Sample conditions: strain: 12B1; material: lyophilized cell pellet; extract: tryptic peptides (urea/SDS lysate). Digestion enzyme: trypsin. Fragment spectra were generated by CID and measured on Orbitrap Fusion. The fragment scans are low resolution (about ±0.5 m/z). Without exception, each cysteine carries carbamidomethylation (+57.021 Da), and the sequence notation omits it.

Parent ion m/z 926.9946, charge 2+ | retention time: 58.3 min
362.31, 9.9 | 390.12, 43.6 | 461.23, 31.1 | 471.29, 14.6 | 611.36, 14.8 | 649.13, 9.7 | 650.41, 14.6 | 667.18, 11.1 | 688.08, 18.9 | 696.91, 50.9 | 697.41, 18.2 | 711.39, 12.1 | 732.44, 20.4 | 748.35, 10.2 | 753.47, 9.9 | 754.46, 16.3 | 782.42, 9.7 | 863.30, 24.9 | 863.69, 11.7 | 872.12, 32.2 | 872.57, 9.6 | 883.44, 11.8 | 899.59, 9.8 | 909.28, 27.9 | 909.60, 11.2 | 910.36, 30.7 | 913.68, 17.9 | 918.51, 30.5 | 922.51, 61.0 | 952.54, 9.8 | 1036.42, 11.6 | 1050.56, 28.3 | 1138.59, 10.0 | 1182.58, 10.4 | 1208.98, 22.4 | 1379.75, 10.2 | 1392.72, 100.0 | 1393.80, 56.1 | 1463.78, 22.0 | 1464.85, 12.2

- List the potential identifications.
  (fo)-VYVAPSASKPITHAEVR
Posterior probability: 90%
Close rivals: none

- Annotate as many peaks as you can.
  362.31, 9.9 a3 | 390.12, 43.6 b3 | 461.23, 31.1 b4 | 471.29, 14.6 ? | 611.36, 14.8 y5 | 649.13, 9.7 ? | 650.41, 14.6 ? | 667.18, 11.1 ? | 688.08, 18.9 y13-H2O²⁺ | 696.91, 50.9 y13²⁺ | 697.41, 18.2 ? | 711.39, 12.1 ? | 732.44, 20.4 y14²⁺ | 748.35, 10.2 ? | 753.47, 9.9 ? | 754.46, 16.3 ? | 782.42, 9.7 ? | 863.30, 24.9 ? | 863.69, 11.7 y16²⁺ | 872.12, 32.2 ? | 872.57, 9.6 ? | 883.44, 11.8 ? | 899.59, 9.8 ? | 909.28, 27.9 ? | 909.60, 11.2 ? | 910.36, 30.7 ? | 913.68, 17.9 ? | 918.51, 30.5 ? | 922.51, 61.0 y8 | 952.54, 9.8 ? | 1036.42, 11.6 ? | 1050.56, 28.3 y9 | 1138.59, 10.0 ? | 1182.58, 10.4 ? | 1208.98, 22.4 ? | 1379.75, 10.2 b13 | 1392.72, 100.0 y13 | 1393.80, 56.1 y13 isotope | 1463.78, 22.0 y14 | 1464.85, 12.2 y14 isotope

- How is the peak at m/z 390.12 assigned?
  The signal at m/z 390.12 is annotated b3: the first 3 residues (VYV), charge 1+.

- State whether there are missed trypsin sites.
  No missed cleavages.

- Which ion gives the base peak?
  m/z 1392.72 is assigned as y13, that is, the last 13 residues (PSASKPITHAEVR), charge 1+.